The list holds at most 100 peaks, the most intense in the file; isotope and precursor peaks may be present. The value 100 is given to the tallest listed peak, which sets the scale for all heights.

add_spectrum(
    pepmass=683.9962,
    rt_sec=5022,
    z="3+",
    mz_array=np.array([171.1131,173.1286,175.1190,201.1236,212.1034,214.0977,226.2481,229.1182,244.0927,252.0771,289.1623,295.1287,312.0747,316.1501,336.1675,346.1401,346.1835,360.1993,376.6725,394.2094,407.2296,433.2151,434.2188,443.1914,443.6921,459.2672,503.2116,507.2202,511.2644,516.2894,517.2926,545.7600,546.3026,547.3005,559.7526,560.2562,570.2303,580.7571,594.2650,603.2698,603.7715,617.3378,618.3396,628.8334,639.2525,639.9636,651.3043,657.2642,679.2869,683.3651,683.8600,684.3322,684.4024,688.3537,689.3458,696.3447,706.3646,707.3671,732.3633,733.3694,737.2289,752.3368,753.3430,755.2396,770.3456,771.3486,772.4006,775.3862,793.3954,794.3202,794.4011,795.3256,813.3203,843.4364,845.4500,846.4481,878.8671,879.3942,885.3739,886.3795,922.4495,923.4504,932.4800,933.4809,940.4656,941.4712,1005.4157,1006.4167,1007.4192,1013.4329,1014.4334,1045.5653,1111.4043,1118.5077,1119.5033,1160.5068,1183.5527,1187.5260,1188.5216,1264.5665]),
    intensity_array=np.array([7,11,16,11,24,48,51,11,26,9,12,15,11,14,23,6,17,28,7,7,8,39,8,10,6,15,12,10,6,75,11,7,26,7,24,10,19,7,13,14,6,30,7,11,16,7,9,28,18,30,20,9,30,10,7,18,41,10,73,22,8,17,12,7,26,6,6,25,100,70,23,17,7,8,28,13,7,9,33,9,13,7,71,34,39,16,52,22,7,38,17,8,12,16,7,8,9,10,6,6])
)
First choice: RNS[Phospho]QIDPNISLDALSGNR
Confidence: secure
Modified residues: phosphorylation on S3
Monoisotopic mass: 2048.9640 Da
Observed mass: 2048.967 Da
Residues whose order the peaks leave open: R1-I5, P7-N8
Fragment ions: y1 at 175.1190 | y2 at 289.1623 | y3 at 346.1835 | y4 at 433.2151 | y5 at 546.3026 | y6 at 617.3378 | y7 at 732.3633 | y8 at 845.4500 | y9 at 932.4800 | y10 at 1045.5653 | y12^2 at 628.8334 | b5 at 679.2869 | b6 at 794.3202 | b8 at 1005.4157 | b8^2 at 503.2116 | b9 at 1118.5077 | b9^2 at 559.7526 | b10^2 at 603.2698 | b6-H3PO4 at 696.3447 | b7-H3PO4 at 793.3954 | b10-H2O at 1187.5260 | b10-H2O^2 at 594.2650 | b11-NH3^2 at 651.3043 | int(IS-CO) at 173.1286 | int(IS) at 201.1236 | int(PN) at 212.1034 | int(ID) at 229.1182 | int(SLD) at 316.1501 | y4 M+1 at 434.2188 | y5 M+1 at 547.3005 | b9^2 M+1 at 560.2562 | b10^2 M+1 at 603.7715 | y6 M+1 at 618.3396 | y7 M+1 at 733.3694 | b7-H3PO4 M+1 at 794.4011 | b6 M+1 at 795.3256 | y8 M+1 at 846.4481 | y9 M+1 at 933.4809 | b8 M+1 at 1006.4167 | b8 M+2 at 1007.4192 | b9 M+1 at 1119.5033 | b10-H2O M+1 at 1188.5216

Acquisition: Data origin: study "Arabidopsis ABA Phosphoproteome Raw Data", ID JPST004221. Source species: Arabidopsis thaliana. Sample conditions: strain: Col-0; genotype: wild type; material: shoot; treatment: abscisic acid (ABA); dose: 50 µM; time: 90 min; extract: phosphopeptide enrichment (HAMMOC). Cleaved with trypsin. Instrument used: Q Exactive. Fragmentation used: HCD.